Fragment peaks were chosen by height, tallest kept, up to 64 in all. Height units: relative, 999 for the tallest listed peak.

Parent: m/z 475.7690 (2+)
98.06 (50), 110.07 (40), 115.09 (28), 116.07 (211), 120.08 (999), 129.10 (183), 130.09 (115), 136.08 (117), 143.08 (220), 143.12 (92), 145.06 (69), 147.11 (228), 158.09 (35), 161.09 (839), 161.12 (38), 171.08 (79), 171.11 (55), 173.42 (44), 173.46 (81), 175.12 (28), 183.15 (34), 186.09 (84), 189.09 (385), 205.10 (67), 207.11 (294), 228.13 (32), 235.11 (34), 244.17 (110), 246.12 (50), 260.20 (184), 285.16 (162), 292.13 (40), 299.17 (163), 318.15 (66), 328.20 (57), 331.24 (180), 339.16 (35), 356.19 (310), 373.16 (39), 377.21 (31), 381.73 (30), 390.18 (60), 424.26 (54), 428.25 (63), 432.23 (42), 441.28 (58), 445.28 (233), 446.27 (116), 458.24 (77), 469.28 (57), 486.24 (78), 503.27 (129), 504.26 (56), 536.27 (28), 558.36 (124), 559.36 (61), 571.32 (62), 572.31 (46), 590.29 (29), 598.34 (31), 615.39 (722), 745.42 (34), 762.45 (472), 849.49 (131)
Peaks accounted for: 120.08 is imm(F), 161.09 is a2+, 615.39 is y6+, 762.45 is y7+, 189.09 is b2+, 356.19 is internal GINA, 207.11 is internal SF-CO, 445.28 is y4+, 147.11 is y1+, 260.20 is y2+, 129.10 is y1-H2O+, 331.24 is y3+, 299.17 is internal INA, 285.16 is internal GIN, 849.49 is y8+, 558.36 is y5+, 130.09 is y1-NH3+, 143.12 is internal GI-CO, 186.09 is internal NA, 171.08 is b2-H2O+, 205.10 is internal FG, 318.15 is b3-H2O+, 428.25 is y4-NH3+, 171.11 is internal GI, 432.23 is internal FGIN, 292.13 is internal SFG, 158.09 is internal NA-CO, 235.11 is internal SF, 745.42 is y7-NH3+, 228.13 is internal IN, 381.73 is y7++
Shortlist:
#1 TSFGINALK (confidence 99%)
Mods: none
Theoretical neutral mass: 949.5233 Da
Precursor mass error: +0.2 ppm
Matched intensity: 74%
Bonds covered: 8 of 8
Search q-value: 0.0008
Organism: Fusobacterium nucleatum
Precursor neutral mass: 949.523 Da
Order not shown by the fragments: none

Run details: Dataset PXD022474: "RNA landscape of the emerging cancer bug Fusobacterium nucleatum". Material from Fusobacterium nucleatum subsp. nucleatum ATCC 23726 was analysed. Experimental condition: strain: ATCC 23726. Peptides were produced with trypsin as the protease. Mass spectrometer: Orbitrap Fusion. Fragmentation method: HCD.